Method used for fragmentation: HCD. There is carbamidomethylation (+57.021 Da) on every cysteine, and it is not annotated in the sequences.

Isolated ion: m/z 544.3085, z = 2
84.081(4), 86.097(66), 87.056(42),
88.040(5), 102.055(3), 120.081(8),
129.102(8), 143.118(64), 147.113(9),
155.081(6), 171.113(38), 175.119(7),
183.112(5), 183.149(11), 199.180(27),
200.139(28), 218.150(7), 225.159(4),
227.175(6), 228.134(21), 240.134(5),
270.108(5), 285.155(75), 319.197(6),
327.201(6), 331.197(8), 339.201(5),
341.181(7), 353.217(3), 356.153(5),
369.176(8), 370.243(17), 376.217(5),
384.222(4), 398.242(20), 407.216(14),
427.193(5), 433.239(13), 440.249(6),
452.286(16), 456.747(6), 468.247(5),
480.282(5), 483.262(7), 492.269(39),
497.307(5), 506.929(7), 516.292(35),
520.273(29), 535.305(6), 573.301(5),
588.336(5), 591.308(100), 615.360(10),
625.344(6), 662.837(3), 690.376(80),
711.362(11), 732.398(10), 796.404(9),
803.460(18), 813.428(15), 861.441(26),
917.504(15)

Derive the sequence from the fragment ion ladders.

The precursor sits at m/z 544.3085 with charge 2+, so the neutral mass is 1086.602 Da.

For the y series, read from the C-terminus and start from water plus a proton (19.018):
y1 147.113: +128.095 = K
y2 218.150: +71.037 = A
y3 319.197: +101.047 = T
y4 376.217: +57.020 = G
y5 433.239: +57.022 = G
y6 520.273: +87.034 = S
y7 591.308: +71.035 = A
y8 690.376: +99.068 = V
y9 803.460: +113.084 = L/I
y10 917.504: +114.044 = N
The whole peptide (MH+) lies 170.11 above the last y ion, matching a gap, perhaps A + V, or G + L/I

b series read N-terminus first; origin at a proton (1.007):
b2 171.113: +170.106 = a gap, perhaps A + V, or G + L/I
b3 285.155: +114.042 = N
b4 398.242: +113.087 = L/I
b5 497.307: +99.065 = V

The steps fix <gap 170.106>NLVASGGTAK, where a mass stands for residues that they leave open. L = Leu or Ile.

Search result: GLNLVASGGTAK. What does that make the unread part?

GL weighs 170.106, for the gap of 170.106.
Its calculated mass is 1086.603 Da, and the precursor gives 1086.602.

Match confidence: 99%
Annotated peaks: 147.113 y1+ +K; 218.150 y2+ +A; 319.197 y3+ +T; 376.217 y4+ +G; 433.239 y5+ +G; 520.273 y6+ +S; 591.308 y7+ +A; 690.376 y8+ +V; 803.460 y9+ +L; 917.504 y10+ +N; 171.113 b2+ +GL; 285.155 b3+ +N; 398.242 b4+ +L; 497.307 b5+ +V; 129.102 y1-H2O+; 200.139 y2-H2O+; 573.301 y7-H2O+; 480.282 b5-NH3+; 143.118 a2+; 370.243 a4+; 535.305 parent-H2O++; 228.134 internal LN; 327.201 internal NLV; 84.081 immonium K-NH3; 86.097 immonium L/I; 87.056 immonium N